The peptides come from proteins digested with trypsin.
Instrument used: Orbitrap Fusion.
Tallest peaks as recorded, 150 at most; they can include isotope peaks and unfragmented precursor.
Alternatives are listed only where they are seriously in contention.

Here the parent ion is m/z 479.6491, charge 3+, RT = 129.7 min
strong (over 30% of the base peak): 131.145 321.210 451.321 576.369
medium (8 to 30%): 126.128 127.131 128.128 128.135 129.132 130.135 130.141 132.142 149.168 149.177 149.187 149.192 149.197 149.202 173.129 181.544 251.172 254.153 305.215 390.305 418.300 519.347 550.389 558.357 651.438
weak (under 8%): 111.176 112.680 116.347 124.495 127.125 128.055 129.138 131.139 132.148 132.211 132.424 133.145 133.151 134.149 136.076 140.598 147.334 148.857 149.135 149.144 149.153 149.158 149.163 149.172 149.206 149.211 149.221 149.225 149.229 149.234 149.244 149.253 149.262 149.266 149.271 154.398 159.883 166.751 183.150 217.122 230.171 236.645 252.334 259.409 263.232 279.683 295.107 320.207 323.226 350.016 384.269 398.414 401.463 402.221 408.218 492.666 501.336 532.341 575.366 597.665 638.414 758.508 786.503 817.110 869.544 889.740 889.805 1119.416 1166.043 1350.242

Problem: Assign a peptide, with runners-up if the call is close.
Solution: [+304.2071]-ITGPITVK[+304.2071] (prob. 99%)

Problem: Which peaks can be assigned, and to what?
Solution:
126.128 → reporter
127.125 → reporter
127.131 → reporter
128.128 → reporter
128.135 → reporter
129.132 → reporter
129.138 → reporter
130.135 → reporter
130.141 → reporter
131.139 → reporter
131.145 → reporter
132.142 → reporter
132.148 → reporter
133.145 → reporter
133.151 → reporter
134.149 → reporter
305.215 → cleaved tag
390.305 → a1
418.300 → b1
451.321 → y1
501.336 → b2-H2O
519.347 → b2
550.389 → y2
558.357 → b3-H2O
576.369 → b3
651.438 → y3
758.508 → a5
786.503 → b5
869.544 → b6-H2O